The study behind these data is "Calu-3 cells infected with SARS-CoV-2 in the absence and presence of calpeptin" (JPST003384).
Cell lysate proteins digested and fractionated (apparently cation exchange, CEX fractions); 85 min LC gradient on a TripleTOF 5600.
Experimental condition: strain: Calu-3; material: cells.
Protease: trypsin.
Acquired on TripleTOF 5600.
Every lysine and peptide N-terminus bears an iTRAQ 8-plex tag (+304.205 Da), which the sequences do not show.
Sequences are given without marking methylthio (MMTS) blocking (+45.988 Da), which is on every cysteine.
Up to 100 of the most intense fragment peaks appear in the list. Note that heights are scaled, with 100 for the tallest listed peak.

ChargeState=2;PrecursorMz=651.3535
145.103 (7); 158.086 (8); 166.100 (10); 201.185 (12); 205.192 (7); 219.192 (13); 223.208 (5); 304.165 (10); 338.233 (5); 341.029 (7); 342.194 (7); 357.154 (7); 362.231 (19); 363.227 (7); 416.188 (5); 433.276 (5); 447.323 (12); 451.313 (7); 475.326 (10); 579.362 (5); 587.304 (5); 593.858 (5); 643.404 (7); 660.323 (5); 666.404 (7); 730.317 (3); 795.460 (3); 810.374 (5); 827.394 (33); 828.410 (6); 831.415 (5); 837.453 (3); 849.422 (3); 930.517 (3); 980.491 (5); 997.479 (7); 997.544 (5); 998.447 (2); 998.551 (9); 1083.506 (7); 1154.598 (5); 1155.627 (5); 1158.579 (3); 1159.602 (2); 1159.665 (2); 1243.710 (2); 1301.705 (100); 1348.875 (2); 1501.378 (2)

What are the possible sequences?
GIPAPEEER, 0.95

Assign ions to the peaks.
304.165	y2
357.154	y6-NH3^2
362.231	b1
416.188	y3-NH3
447.323	a2
475.326	b2
643.404	b4
810.374	y7-NH3
827.394	y7
998.551	b7
1301.705	precursor